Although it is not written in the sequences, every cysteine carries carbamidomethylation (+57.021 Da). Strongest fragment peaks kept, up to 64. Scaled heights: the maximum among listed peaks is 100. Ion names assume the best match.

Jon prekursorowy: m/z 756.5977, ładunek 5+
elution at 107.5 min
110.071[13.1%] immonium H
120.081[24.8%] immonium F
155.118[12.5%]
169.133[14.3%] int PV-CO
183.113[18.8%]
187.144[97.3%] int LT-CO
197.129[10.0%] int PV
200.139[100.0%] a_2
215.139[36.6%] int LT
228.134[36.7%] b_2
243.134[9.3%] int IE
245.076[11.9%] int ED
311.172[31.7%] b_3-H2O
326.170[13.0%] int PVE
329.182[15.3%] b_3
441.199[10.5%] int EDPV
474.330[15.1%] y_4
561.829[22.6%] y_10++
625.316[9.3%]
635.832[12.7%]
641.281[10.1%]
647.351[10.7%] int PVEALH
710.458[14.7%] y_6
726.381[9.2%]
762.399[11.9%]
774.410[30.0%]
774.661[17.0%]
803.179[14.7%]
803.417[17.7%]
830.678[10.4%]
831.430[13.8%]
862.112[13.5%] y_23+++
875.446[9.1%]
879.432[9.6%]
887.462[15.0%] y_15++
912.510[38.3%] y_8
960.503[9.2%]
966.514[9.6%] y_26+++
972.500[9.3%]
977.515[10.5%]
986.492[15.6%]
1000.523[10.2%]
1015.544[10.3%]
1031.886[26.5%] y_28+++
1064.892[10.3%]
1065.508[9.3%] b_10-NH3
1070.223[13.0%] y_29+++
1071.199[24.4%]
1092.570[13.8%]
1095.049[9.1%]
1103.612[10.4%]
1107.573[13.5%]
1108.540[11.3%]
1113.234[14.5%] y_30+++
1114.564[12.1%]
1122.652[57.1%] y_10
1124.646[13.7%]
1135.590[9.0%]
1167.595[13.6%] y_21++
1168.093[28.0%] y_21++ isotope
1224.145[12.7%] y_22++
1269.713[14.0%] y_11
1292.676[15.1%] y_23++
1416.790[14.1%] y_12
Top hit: NLTIEDPVEALHLGTLM[+15.9949]AAHGYFFPISDHVLTLK
Conf.: 90%
Molecular formula: C174H268N42O50S
Intensity explained: 66%
Cleavages seen: 16 of 33
Protein match: Regulator of G-protein signaling 7 (Rgs7, P49803)
Location: 69-102
Organism: Rattus norvegicus
Neutral mass: 3777.952 Da
Order not shown by the fragments: N1-L2, P7-V8, E9-L11, G14-A19, H20-Y22, P25-I26, S27-D28, H29-V30, L31-K34

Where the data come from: In terms of species, the sample is from Rattus norvegicus. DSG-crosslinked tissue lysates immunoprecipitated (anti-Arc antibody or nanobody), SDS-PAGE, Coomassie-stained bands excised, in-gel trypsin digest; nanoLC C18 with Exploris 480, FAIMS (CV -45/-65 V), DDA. The peptides come from proteins digested with trypsin. Note that the data were acquired on Orbitrap Exploris 480 with HCD fragmentation.